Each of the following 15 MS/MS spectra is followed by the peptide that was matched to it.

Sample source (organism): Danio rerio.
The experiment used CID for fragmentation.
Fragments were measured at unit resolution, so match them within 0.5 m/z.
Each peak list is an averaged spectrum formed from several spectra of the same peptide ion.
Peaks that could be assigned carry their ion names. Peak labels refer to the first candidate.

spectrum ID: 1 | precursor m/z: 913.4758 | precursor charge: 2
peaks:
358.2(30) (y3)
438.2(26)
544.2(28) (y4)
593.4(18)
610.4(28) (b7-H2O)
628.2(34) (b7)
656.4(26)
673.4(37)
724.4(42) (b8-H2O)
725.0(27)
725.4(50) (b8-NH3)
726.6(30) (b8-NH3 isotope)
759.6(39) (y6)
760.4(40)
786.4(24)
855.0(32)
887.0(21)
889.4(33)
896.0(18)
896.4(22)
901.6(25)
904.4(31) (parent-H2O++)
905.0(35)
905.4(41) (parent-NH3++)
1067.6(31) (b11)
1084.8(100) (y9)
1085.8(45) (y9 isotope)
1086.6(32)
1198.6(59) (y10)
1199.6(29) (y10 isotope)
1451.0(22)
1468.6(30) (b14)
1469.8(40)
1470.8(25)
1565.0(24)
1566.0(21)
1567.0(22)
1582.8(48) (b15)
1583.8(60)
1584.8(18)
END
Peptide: TSILAAANPVESQWNPK
P(correct): 0.90
Calculated mass: 1824.9370 Da
Explained intensity: 52%
Order not shown by the fragments: T1-A7, P9-E11, S12-Q13, P16-K17

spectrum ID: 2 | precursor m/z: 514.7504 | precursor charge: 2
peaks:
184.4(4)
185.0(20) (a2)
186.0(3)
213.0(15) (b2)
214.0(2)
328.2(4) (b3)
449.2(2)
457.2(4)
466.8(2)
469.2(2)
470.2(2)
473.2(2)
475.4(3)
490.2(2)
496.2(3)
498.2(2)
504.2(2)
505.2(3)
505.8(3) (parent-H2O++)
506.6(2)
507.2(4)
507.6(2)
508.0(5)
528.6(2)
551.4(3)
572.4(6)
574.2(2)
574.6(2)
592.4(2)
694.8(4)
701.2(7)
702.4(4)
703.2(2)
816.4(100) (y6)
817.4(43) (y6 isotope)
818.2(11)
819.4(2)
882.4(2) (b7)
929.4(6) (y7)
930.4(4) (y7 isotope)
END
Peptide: VLDEDFYK
P(correct): 0.99
Calculated mass: 1027.4862 Da
Explained intensity: 66%
Order not shown by the fragments: E4-Y7

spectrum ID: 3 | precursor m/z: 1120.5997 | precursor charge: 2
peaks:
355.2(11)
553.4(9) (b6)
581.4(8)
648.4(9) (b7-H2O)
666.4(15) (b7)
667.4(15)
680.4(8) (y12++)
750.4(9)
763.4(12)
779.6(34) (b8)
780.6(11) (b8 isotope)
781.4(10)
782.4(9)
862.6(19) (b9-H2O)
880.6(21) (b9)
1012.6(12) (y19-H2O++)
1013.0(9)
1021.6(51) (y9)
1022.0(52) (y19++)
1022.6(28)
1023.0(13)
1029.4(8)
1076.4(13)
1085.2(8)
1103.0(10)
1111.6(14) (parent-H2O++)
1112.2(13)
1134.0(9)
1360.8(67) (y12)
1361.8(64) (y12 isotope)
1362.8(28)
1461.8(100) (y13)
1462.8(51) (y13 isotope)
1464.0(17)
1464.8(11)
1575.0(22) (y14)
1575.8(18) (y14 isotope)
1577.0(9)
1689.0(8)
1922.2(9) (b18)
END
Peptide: VVPAADIITPNQFEAELLSGR
P(correct): 0.90
Calculated mass: 2239.1848 Da
Explained intensity: 70%
Order not shown by the fragments: P3-D6, P10-Q12, F13-L18, S19-R21

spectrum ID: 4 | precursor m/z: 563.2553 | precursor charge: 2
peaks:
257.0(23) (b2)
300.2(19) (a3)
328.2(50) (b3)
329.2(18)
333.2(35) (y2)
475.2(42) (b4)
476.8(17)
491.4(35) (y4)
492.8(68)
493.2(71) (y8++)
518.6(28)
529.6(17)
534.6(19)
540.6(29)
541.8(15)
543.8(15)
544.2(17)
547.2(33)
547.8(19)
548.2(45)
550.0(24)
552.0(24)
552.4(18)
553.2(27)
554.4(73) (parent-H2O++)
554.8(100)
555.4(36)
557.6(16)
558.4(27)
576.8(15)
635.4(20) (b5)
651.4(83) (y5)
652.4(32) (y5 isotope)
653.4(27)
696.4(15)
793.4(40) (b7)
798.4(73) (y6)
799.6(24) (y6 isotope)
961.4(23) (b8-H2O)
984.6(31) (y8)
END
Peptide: [Acetyl]-VDAFC[Carbamidomethyl]GTWK
P(correct): 0.99
Calculated mass: 1124.4961 Da
Explained intensity: 50%
Order not shown by the fragments: G6-T7, W8-K9

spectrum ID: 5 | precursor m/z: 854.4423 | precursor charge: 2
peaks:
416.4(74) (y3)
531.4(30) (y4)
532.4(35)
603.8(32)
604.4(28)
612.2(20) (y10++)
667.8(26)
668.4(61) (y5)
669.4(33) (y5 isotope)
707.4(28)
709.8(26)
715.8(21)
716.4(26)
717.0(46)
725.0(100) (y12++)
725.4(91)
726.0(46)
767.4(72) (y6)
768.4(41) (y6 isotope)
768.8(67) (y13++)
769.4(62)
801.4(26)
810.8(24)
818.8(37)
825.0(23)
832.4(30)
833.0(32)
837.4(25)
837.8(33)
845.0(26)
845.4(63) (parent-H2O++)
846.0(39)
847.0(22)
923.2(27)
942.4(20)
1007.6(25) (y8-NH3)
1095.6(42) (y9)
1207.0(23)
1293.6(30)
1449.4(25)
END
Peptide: TASPQQAQEVHDKLR
P(correct): 0.99
Calculated mass: 1706.8700 Da
Explained intensity: 41%
Order not shown by the fragments: T1-A2, P4-Q5, A7-E9, K13-R15

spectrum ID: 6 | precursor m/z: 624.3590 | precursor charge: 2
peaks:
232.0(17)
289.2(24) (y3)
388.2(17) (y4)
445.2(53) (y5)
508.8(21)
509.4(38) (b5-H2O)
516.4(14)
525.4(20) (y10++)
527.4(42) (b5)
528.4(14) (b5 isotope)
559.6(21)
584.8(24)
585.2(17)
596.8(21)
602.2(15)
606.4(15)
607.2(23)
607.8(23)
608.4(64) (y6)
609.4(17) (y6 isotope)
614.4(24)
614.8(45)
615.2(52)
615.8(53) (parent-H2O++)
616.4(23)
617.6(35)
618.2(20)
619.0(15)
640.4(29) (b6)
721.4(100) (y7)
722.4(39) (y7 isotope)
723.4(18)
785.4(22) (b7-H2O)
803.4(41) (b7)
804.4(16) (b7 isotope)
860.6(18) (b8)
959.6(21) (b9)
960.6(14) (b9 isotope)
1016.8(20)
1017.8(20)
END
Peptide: VVQTVLYGVGGR
P(correct): 0.99
Calculated mass: 1246.7034 Da
Explained intensity: 57%
Order not shown by the fragments: Q3-V5, G10-R12

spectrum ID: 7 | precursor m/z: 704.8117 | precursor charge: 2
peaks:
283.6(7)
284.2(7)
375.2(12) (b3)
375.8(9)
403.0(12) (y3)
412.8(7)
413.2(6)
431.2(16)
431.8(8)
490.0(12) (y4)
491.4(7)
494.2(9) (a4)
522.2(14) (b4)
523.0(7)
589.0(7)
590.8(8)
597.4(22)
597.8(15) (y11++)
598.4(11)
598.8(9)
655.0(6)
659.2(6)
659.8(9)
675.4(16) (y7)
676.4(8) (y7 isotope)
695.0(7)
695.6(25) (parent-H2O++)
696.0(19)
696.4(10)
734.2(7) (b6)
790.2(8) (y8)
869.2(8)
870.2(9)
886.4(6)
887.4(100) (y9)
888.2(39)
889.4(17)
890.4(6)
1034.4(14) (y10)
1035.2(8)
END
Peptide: VDC[Carbamidomethyl]FPDGGASQQK
P(correct): 0.99
Calculated mass: 1407.6089 Da
Explained intensity: 47%
Order not shown by the fragments: V1-D2, G7-A9, Q11-K13

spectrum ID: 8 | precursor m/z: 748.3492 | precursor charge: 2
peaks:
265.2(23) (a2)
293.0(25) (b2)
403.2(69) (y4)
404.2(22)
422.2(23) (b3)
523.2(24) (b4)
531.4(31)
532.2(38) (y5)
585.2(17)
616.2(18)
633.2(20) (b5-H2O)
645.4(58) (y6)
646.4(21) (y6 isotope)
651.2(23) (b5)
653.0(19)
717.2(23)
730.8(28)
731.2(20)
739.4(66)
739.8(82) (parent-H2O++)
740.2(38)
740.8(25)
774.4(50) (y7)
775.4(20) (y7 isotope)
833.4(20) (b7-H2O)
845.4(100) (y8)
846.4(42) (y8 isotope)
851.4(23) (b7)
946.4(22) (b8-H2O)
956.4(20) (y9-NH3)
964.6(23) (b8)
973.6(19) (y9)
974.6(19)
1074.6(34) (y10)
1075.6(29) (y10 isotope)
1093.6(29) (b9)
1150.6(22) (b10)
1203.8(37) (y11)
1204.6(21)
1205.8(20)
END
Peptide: YEETQAELEGAQK
P(correct): 0.99
Calculated mass: 1494.6838 Da
Explained intensity: 71%
Order not shown by the fragments: Y1-E2, A11-K13

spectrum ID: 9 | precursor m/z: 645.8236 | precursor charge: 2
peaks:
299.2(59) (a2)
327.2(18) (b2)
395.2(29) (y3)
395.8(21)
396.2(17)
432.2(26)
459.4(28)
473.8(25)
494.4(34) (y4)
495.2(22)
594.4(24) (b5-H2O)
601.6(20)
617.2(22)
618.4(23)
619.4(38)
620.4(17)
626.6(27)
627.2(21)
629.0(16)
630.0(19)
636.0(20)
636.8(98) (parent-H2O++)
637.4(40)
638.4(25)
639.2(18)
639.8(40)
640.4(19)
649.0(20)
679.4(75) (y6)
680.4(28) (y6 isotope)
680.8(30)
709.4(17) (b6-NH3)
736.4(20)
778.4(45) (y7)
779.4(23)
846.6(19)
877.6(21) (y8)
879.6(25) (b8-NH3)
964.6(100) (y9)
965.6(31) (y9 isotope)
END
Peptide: YYSVVNAVTM[Oxidation]K
P(correct): 0.99
Calculated mass: 1289.6326 Da
Explained intensity: 50%
Order not shown by the fragments: N6-A7, T9-K11

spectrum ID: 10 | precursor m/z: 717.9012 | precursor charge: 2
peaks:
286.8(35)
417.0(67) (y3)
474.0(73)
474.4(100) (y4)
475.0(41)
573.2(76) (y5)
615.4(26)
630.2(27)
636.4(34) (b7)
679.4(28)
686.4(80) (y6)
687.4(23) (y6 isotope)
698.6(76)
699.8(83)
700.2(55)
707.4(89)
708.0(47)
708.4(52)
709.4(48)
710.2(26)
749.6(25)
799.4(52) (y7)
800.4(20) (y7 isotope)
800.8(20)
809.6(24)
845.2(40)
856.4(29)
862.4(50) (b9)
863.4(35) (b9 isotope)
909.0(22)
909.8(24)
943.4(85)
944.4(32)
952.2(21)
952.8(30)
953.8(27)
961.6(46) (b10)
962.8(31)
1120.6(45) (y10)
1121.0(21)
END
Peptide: SAGVSSFILVGLER
P(correct): 0.99
Calculated mass: 1433.7878 Da
Explained intensity: 36%
Order not shown by the fragments: S1-V4, S5-F7, L12-R14

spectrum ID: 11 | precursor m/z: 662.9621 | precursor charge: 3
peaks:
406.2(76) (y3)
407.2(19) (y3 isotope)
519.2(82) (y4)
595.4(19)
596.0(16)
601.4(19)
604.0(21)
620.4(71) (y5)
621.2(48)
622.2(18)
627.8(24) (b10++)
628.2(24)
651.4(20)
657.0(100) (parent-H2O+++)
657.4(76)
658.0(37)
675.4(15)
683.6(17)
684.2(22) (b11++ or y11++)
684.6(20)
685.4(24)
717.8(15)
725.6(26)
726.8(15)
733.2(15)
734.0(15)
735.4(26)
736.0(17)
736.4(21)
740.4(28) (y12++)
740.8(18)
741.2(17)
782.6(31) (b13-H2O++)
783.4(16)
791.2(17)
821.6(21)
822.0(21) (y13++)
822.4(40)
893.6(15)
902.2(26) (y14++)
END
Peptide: SPC[Carbamidomethyl]YIDKDC[Carbamidomethyl]DLTIAC[Carbamidomethyl]R
P(correct): 0.99
Calculated mass: 1985.8645 Da
Explained intensity: 43%
Order not shown by the fragments: S1-P2, I5-D10, A14-R16

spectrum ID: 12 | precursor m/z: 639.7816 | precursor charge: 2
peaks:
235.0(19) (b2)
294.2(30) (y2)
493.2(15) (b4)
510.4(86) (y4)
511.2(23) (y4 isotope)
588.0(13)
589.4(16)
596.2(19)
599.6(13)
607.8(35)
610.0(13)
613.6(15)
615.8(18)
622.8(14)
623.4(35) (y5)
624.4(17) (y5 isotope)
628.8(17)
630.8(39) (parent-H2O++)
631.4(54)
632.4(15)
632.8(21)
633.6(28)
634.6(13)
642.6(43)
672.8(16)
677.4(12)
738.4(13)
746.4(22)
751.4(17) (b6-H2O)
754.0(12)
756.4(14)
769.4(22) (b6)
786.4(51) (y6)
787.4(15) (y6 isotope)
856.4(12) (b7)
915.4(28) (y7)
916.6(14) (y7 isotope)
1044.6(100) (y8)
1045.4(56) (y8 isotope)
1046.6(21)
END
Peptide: SM[Oxidation]EEYISEFK
P(correct): 0.99
Calculated mass: 1277.5486 Da
Explained intensity: 56%
Order not shown by the fragments: S1-M2, F9-K10

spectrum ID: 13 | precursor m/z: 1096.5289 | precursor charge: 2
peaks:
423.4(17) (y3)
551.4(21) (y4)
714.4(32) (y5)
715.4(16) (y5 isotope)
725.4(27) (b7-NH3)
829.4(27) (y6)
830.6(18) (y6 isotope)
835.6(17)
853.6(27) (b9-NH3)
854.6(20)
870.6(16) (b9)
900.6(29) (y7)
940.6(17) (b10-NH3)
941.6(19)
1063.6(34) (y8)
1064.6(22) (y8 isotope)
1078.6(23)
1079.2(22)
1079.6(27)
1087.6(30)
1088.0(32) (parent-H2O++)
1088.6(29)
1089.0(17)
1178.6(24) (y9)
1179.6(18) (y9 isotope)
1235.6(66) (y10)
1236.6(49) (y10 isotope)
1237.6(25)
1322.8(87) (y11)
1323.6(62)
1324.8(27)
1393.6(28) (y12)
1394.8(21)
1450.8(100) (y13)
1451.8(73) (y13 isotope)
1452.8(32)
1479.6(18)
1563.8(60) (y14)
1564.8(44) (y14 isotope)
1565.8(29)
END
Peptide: VNNSTILGASGDYADYQYLK
P(correct): 0.99
Calculated mass: 2191.0433 Da
Explained intensity: 68%
Order not shown by the fragments: V1-I6, Y18-K20

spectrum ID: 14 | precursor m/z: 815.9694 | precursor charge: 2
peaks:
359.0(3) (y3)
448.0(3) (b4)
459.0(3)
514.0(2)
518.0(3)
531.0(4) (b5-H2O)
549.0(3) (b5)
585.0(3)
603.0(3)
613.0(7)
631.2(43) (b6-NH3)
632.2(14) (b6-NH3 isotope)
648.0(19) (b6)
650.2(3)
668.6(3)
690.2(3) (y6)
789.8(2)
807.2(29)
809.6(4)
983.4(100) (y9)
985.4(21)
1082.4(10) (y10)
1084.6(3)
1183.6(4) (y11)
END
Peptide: YLGNTVPPVFAIIAR
P(correct): 0.90
Calculated mass: 1629.9243 Da
Explained intensity: 70%
Order not shown by the fragments: Y1-N4, P7-V9, F10-I12, I13-R15

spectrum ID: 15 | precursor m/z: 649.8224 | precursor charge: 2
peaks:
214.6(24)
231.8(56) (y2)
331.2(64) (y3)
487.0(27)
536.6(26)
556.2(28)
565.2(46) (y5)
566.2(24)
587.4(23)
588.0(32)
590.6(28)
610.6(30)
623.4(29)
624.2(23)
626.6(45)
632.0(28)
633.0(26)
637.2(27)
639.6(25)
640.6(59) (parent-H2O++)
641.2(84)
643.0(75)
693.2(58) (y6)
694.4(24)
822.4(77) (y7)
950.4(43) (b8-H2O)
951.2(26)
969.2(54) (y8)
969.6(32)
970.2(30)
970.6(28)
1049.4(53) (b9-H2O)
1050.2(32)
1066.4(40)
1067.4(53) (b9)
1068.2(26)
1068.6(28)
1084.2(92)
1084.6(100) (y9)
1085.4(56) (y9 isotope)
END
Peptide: TIDFEQYAVGR
P(correct): 0.99
Calculated mass: 1297.6303 Da
Explained intensity: 43%
Order not shown by the fragments: T1-I2, Y7-A8, G10-R11